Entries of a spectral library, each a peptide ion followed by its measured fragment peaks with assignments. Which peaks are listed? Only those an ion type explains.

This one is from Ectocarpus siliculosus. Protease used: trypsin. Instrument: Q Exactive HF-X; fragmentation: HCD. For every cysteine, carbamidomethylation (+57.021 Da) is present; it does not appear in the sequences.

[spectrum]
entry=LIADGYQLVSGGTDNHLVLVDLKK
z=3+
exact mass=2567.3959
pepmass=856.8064
Peak m/z	Relative	Ion
199.1806	1000	a_2
227.1755	497	b_2
242.1498	58	internal-QL
242.1856	73	internal-LK
244.0928	79	internal-ADG
275.2077	109	y_2
292.1292	68	internal-YQ
298.2128	89	b_3
336.1186	61	internal-DGY
349.1501	91	internal-GYQ
388.2921	201	y_3
407.1546	55	internal-ADGY
462.2372	92	internal-GYQL
464.1781	60	internal-DGYQ
503.3189	157	y_4
602.3863	74	y_5
715.4731	182	y_6
754.9262	125	y_14(2+)
761.3875	74	b_7
789.4291	68	y_15-H2O(2+)
798.4412	350	y_15(2+)
814.5465	122	y_7
847.9794	326	y_16(2+)
904.5228	211	y_17(2+)
927.6403	70	y_8
959.5524	52	y_18-H2O(2+)
960.0395	151	y_18-NH3(2+)
968.5532	111	y_18(2+)
1078.5981	114	y_20(2+)
1136.1149	109	y_21(2+)
1162.6232	62	y_22-H2O(2+)
1171.6292	328	y_22(2+)
1451.8220	55	y_13
1508.8516	94	y_14
1595.8801	238	y_15
1694.9480	92	y_16
P(correct): 99%

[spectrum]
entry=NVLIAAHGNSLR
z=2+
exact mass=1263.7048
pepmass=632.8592
Peak m/z	Relative	Ion
110.0717	341	imm H
175.1193	277	y_1
186.1239	883	a_2
199.1809	90	internal-LI-CO
214.1188	1000	b_2
227.1752	69	internal-LI
299.2080	79	a_3
327.2029	737	b_3
342.1839	98	y_6(2+)
377.7020	66	y_7(2+)
413.2202	168	y_8(2+)
440.2861	87	b_4
469.7618	181	y_9(2+)
511.3265	58	b_5
526.3058	250	y_10(2+)
546.3002	244	y_5
683.3589	316	y_6
754.3964	352	y_7
825.4329	710	y_8
938.5173	445	y_9
1051.6014	337	y_10
P(correct): 99%

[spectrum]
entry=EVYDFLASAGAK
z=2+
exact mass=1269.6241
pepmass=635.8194
Peak m/z	Relative	Ion
102.0556	138	a_1
120.0812	700	imm F
129.1025	568	y_1-H2O
130.0867	328	y_1-NH3
136.0760	824	imm Y
147.1130	636	y_1
200.1396	170	y_2-H2O
201.1236	1000	a_2
211.1077	126	b_2-H2O
229.1176	285	b_2
433.2422	221	y_5
489.1970	193	b_4-H2O
504.2789	412	y_6
617.3650	323	y_7
764.4329	217	y_8
879.4567	232	y_9
1042.5160	333	y_10
P(correct): 99%